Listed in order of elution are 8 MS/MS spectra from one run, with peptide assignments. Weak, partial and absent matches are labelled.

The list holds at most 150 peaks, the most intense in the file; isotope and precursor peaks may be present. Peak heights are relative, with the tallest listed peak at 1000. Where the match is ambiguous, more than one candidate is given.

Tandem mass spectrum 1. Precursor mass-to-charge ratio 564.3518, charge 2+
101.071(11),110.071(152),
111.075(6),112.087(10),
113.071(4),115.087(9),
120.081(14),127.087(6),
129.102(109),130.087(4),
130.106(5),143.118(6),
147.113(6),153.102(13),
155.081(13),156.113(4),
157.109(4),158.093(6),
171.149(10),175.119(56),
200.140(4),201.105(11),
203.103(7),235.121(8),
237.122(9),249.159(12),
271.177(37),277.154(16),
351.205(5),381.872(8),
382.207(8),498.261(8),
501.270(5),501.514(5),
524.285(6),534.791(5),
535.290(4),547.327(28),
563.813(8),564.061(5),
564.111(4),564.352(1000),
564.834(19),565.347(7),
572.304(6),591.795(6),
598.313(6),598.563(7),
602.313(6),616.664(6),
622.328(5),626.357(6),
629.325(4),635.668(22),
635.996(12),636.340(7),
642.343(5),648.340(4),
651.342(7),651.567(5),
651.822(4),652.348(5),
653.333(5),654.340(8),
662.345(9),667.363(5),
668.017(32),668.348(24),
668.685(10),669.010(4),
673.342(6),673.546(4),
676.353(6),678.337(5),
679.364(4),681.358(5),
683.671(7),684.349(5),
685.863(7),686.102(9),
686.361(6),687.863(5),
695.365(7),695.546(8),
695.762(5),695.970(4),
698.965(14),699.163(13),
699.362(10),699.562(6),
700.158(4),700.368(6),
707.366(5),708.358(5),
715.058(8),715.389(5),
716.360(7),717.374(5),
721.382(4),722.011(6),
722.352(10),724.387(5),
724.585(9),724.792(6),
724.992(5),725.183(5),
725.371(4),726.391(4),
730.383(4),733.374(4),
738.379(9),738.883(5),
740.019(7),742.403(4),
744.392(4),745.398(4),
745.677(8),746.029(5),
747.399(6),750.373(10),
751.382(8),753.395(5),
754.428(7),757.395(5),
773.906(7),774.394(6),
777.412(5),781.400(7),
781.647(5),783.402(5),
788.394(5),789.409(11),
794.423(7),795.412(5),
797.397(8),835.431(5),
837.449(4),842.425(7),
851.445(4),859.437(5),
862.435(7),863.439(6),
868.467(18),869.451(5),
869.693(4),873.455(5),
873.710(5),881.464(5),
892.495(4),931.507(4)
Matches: no confident match
Neutral mass: 1126.689 Da

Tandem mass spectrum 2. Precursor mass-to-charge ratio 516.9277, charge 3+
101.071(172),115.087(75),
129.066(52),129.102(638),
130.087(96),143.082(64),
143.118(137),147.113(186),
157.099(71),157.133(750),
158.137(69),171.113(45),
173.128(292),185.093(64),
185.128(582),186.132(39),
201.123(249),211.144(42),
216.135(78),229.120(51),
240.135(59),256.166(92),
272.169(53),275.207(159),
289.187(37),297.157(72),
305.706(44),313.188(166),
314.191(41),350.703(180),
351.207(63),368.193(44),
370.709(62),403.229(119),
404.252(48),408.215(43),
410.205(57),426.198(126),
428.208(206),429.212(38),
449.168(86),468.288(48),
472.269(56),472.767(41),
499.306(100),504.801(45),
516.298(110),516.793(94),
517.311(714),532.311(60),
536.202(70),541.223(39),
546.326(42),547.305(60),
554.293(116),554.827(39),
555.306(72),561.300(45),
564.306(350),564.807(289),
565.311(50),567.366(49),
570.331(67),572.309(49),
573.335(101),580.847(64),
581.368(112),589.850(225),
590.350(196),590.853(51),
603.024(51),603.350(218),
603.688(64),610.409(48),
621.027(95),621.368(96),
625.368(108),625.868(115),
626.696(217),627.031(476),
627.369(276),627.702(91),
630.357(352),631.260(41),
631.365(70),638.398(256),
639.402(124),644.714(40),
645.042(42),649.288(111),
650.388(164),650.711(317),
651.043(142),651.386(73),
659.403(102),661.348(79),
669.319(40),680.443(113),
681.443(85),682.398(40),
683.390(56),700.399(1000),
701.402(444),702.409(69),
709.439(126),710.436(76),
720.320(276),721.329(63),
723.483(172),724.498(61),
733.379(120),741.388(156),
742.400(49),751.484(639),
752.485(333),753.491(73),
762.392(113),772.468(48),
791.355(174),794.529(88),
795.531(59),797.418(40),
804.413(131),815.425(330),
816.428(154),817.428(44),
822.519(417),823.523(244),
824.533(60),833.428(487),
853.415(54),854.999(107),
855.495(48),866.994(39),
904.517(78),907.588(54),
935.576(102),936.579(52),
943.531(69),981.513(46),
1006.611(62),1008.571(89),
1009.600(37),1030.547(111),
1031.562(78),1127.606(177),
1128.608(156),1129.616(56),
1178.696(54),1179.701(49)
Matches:
1. GAALCLAGCREGDGKK, speculative, 25%
2. anything else, fair, 75%
Neutral mass: 1547.761 Da
Peak annotations:
- a2, 101.07
- b2, 129.07
- y1-H2O, 129.10
- y1-NH3, 130.09
- y1, 147.11
- y2, 275.21
- b4, 313.19
- b4 isotope, 314.19
Another precursor seems to contribute: LAAVTRPLLPSKDPAQEKK (4+), giving b2 185.13, b3 256.17, y3 404.25, y4 532.31, y5 603.35, y6 700.40, b7 709.44, y7 815.43, b8 822.52, y9 1030.55, y10 1127.61

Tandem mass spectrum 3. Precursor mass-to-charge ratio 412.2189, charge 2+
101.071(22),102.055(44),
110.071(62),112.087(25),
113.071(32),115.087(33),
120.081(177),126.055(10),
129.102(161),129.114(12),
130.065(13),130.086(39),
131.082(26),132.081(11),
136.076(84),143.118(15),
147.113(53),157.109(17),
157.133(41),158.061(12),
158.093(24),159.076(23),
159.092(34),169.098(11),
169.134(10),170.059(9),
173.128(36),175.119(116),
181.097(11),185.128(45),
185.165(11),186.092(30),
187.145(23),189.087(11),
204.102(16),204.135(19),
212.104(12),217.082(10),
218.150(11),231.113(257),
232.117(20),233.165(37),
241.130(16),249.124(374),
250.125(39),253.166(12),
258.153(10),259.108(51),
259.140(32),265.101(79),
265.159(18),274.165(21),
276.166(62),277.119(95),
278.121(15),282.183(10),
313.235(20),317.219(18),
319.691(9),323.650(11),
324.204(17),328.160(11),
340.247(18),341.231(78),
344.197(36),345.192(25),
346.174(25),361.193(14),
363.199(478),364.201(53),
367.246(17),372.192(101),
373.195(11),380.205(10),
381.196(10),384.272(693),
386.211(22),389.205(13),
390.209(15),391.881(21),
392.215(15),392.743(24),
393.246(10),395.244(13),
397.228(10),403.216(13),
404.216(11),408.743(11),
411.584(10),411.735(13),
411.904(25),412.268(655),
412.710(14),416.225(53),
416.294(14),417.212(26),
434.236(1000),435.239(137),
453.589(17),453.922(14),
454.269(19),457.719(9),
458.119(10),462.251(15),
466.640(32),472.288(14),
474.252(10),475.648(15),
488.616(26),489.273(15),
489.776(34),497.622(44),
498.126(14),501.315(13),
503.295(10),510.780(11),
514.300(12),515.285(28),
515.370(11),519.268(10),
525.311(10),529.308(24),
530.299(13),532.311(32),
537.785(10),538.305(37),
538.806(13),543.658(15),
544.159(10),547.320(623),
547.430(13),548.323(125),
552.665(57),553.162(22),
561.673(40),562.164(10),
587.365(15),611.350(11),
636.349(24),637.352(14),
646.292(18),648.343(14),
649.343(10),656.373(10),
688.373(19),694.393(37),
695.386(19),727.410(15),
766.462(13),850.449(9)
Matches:
1. EFLASTR, firm, 98%
Intensity explained: 51%
Neutral mass: 822.423 Da
Order not fixed by the main ion series: none
Peak annotations:
- a1, 102.06
- Imm-R-NH3, 112.09
- Imm-F, 120.08
- Imm-R, 129.11
- internal AS-CO, 131.08
- y1-H2O, 157.11
- internal LA-CO, 157.13
- y1-NH3, 158.09
- internal AS, 159.08
- y1, 175.12
- internal LA, 185.13
- internal ST, 189.09
- a2, 249.12
- a2 isotope, 250.13
- y2-H2O, 258.15
- b2-H2O, 259.11
- y2-NH3, 259.14
- y5-H2O++, 265.16
- y5++, 274.17
- y2, 276.17
- b2, 277.12
- b2 isotope, 278.12
- y3-H2O, 345.19
- y3-NH3, 346.17
- y3, 363.20
- y3 isotope, 364.20
- b3-H2O, 372.19
- b3-H2O isotope, 373.20
- parent-H2O++, 403.22
- y4-H2O, 416.23
- y4-NH3, 417.21
- y4, 434.24
- y4 isotope, 435.24
- y5-H2O, 529.31
- y5-NH3, 530.30
- y5, 547.32
- y5 isotope, 548.32
- y6, 694.39

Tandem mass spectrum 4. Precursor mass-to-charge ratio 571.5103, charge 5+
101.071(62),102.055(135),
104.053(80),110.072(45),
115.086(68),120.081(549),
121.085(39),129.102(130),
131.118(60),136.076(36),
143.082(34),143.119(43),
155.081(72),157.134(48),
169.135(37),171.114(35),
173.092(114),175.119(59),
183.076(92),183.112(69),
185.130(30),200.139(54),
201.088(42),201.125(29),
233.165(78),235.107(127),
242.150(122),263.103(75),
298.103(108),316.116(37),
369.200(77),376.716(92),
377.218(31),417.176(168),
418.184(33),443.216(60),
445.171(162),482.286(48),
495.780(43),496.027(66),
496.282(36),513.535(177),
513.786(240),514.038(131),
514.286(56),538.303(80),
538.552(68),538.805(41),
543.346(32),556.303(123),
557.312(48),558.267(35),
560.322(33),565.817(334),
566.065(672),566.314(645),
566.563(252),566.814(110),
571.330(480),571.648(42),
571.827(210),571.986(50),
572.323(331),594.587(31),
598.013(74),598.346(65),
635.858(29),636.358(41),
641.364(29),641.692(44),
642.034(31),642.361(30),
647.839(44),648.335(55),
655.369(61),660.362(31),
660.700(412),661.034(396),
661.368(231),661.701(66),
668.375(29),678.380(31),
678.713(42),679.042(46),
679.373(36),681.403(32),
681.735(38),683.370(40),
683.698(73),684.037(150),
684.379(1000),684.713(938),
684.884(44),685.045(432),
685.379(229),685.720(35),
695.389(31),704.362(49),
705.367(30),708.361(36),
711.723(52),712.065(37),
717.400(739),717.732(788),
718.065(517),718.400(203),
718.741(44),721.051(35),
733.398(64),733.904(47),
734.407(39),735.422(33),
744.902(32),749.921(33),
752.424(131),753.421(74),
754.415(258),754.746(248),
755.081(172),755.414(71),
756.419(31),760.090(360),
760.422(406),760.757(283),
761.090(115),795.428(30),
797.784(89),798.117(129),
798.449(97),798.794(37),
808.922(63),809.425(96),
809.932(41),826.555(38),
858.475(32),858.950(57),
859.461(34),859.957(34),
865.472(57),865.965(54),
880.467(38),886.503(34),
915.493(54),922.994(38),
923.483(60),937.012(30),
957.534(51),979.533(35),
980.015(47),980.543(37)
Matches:
1. EADFLQVAGMLGRPYRWKGPVIHGR, good, 90%
Intensity explained: 53%
Neutral mass: 2852.515 Da
Order not fixed by the main ion series: E1-A2, G12-K18, G19-V21, H23-G24
Peak annotations:
- Imm-Q, 101.07
- a1, 102.06
- Imm-M, 104.05
- Imm-H, 110.07
- Imm-F, 120.08
- Imm-F isotope, 121.09
- Imm-Y, 136.08
- internal VA-CO, 143.12
- internal GP, 155.08
- internal VA, 171.11
- a2, 173.09
- y1, 175.12
- b2-H2O, 183.08
- b2, 201.09
- internal DF-CO, 235.11
- internal LQ, 242.15
- internal DF, 263.10
- b3-H2O, 298.10
- b3, 316.12
- y3, 369.20
- b4-H2O, 445.17
- y4, 482.29
- y14+++, 560.32
- y15+++, 598.01
- y15+++ isotope, 598.35
- y16+++, 641.69
- y17+++, 660.70
- y17+++ isotope, 661.03
- y17+++ 2nd isotope, 661.37
- y17+++ 3rd isotope, 661.70
- y18+++, 684.38
- y18+++ isotope, 684.71
- y18+++ 2nd isotope, 685.05
- y18+++ 3rd isotope, 685.38
- y19+++, 717.40
- y19+++ isotope, 717.73
- y19+++ 2nd isotope, 718.07
- y19+++ 3rd isotope, 718.40
- y7, 735.42
- y20+++, 760.09
- y20+++ isotope, 760.42
- y20+++ 2nd isotope, 760.76
- y20+++ 3rd isotope, 761.09
- y21+++, 797.78
- y21+++ isotope, 798.12
- y21+++ 2nd isotope, 798.45

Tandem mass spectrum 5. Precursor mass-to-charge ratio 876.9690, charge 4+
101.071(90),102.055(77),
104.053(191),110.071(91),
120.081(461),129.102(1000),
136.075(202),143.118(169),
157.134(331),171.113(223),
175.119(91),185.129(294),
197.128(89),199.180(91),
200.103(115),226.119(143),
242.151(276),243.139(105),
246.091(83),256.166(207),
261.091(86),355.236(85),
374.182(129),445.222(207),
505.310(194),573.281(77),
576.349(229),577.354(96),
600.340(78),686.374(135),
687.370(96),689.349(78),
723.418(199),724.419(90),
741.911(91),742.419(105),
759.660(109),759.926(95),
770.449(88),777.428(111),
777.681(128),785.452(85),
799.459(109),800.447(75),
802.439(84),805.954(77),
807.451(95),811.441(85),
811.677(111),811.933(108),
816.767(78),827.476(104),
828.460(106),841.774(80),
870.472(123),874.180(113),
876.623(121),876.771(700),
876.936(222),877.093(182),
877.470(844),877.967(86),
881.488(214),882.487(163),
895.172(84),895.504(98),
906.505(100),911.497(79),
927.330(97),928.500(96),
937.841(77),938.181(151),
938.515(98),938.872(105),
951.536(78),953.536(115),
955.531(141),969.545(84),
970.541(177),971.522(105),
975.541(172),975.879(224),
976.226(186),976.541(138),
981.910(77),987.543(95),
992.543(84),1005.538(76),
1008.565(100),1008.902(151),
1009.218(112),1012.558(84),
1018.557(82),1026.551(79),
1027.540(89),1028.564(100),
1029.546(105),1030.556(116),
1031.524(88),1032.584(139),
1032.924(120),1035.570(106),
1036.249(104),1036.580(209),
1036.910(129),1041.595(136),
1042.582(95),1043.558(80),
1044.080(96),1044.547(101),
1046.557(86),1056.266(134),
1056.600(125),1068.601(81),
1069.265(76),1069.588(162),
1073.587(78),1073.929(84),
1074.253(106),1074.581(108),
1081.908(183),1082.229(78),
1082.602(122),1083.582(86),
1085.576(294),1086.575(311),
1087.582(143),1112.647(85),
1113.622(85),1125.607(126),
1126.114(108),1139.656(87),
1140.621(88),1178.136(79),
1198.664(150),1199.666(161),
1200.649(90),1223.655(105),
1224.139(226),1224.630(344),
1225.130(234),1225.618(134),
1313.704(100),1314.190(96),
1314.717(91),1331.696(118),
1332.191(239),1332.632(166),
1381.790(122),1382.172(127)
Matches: not identified
Neutral mass: 3503.847 Da

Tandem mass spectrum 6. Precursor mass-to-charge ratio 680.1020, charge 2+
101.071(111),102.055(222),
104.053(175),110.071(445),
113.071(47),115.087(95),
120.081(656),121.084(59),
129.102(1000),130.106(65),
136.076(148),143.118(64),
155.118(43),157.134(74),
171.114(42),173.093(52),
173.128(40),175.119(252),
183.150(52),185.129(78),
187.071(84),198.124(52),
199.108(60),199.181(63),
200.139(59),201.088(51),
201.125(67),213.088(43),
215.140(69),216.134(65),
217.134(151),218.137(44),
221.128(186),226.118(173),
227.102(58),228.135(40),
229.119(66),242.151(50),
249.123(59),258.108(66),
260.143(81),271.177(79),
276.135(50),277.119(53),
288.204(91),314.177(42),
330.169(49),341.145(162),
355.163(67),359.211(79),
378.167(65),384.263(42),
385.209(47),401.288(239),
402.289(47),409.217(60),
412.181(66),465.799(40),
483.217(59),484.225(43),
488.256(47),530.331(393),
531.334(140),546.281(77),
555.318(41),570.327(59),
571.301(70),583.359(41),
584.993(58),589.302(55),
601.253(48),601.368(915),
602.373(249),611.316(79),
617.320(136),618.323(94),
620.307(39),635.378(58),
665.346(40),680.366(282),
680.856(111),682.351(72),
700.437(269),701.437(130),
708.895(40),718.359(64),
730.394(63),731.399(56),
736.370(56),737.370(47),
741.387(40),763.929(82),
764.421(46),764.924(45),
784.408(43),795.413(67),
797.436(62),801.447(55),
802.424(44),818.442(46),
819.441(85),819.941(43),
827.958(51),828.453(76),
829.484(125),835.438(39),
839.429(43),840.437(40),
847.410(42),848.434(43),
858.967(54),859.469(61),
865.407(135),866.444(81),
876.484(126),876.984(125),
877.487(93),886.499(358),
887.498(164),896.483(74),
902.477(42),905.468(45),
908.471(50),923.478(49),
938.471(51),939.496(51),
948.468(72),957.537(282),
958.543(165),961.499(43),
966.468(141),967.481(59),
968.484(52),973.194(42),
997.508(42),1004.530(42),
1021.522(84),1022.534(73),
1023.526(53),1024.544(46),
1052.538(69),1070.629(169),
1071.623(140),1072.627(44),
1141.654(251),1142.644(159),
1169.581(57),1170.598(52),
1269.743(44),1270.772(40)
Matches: none found
Neutral mass: 1358.189 Da
Seems to contain ions of: MKVETFETPQDAAKALAGEVAELIR (4+), giving y1 175.12, b2 260.14, y2 288.20, b3 359.21, y3 401.29, b4 488.26, y4 530.33, b5 589.30, y5 601.37, y6 700.44, b6 736.37, y7 829.48, b7 865.41, y8 886.50, y9 957.54, y11 1141.65

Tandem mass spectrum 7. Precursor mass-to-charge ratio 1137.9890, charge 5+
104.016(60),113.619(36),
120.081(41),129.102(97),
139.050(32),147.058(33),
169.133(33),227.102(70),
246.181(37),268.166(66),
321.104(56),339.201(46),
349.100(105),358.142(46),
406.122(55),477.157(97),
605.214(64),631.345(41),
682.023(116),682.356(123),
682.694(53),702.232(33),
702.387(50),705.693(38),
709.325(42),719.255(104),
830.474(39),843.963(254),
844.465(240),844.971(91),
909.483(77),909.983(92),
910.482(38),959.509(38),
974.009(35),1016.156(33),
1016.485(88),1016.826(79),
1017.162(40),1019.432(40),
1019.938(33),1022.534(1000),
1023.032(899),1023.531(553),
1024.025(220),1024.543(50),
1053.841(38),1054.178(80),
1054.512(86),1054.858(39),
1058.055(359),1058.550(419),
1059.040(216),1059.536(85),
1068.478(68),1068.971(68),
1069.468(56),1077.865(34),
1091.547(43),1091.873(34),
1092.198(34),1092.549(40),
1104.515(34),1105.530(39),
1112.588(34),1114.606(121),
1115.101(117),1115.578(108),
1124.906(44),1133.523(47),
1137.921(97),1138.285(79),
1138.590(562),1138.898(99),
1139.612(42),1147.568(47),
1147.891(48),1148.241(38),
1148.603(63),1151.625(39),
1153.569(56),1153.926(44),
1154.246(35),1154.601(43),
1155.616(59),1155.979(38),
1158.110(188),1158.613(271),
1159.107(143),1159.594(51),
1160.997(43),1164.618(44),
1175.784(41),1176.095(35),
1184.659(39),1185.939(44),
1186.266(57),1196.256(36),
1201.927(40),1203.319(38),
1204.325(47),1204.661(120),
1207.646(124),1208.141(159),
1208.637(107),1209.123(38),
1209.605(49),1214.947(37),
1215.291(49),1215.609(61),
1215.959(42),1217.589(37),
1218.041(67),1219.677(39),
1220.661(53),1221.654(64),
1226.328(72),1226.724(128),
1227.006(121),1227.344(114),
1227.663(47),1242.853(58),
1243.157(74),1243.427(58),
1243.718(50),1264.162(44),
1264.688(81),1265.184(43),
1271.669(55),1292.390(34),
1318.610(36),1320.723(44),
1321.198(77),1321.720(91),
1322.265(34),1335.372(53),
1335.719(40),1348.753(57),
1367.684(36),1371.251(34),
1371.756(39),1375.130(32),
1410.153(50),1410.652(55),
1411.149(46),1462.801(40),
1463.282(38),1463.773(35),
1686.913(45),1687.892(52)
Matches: unassigned
Neutral mass: 5684.909 Da

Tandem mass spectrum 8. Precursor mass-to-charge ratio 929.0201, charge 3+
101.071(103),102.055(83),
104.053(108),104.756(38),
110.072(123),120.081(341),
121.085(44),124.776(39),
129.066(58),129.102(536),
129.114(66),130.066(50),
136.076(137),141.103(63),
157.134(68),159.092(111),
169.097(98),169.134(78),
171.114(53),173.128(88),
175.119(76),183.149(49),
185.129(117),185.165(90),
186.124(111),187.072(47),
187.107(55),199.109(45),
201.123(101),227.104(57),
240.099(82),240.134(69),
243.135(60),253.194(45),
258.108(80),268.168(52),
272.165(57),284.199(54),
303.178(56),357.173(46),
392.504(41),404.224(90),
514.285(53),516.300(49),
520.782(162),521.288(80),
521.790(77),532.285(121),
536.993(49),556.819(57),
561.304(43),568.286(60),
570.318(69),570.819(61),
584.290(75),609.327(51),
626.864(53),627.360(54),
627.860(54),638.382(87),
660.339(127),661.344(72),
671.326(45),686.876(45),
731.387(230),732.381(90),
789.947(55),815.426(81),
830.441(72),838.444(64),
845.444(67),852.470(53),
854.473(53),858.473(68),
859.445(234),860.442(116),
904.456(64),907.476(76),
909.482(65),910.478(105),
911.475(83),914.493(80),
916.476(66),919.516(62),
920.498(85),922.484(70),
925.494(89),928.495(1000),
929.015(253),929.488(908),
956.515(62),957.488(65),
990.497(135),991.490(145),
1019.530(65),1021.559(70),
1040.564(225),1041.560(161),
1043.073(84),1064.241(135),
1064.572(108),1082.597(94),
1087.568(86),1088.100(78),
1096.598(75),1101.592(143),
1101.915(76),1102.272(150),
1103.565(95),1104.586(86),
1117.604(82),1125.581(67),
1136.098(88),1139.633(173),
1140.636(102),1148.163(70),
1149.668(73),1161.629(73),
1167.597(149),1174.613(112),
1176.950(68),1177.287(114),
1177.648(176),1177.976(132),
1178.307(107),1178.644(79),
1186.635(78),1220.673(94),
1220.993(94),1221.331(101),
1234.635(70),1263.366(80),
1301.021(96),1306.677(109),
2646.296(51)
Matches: unknown
Neutral mass: 2784.038 Da

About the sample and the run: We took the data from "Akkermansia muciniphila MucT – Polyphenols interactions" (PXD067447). Material from Akkermansia muciniphila ATCC BAA-835 was analysed. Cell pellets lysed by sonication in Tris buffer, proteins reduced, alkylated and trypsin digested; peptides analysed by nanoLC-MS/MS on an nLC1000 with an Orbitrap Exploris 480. Sample details: strain: MucT (ATCC BAA-835); material: cells; medium: basal medium; treatment: vehicle control; time: 21 h. The protease here was trypsin. These are HCD spectra acquired on Orbitrap Exploris 480.